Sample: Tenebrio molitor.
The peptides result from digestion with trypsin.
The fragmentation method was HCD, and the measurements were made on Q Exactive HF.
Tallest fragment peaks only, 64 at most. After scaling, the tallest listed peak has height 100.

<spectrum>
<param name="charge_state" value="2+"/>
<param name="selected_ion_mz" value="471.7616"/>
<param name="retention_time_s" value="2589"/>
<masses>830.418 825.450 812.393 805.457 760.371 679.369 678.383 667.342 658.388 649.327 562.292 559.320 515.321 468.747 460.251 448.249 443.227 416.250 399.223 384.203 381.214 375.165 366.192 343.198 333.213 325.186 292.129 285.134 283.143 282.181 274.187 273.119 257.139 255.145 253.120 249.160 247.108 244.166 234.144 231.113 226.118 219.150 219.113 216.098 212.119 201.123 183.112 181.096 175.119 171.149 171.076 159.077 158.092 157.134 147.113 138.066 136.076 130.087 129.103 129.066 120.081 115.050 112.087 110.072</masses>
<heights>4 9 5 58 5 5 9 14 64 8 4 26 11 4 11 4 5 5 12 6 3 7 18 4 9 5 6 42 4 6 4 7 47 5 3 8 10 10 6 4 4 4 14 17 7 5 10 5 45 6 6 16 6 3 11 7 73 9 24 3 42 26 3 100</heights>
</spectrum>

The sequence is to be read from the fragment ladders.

The precursor, m/z 471.7616 with charge state 2+, has neutral mass 941.509 Da.

y ladder, starting at 19.018 for water plus a proton, read from the C-terminus:
y1 175.119: +156.101 = R
y ion 460.251: +285.132 = possibly E + R, or V + W
y ion 559.320: +99.069 = V
y ion 658.388: +99.068 = V
y ion 805.457: +147.069 = F
Remaining mass between the last y ion and MH+: 137.06 = H

b series, N-terminal end first, starting from the mass of a proton (1.007):
b2 285.134: +284.127 = possibly F + H
b3 384.203: +99.069 = V

Reading, N- to C-terminus: HFVV{285.132}R (unresolved stretches are given as masses).

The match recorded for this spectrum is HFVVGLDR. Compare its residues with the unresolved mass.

285.132 Da is GLD, whose residues add up to 285.132.
Calculated mass 941.508 Da; observed 941.509 Da.

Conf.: high
Peak identities: imm H 110.072, imm R-17 112.087, imm F 120.081, y(1)-17 158.092, y(1) 175.119, a(2) 257.139, y(2)-17 273.119, b(2) 285.134, b(3)-18 366.192, b(3) 384.203, y(4)-17 443.227, y(4) 460.251, y(5) 559.320, y(6) 658.388, y(7) 805.457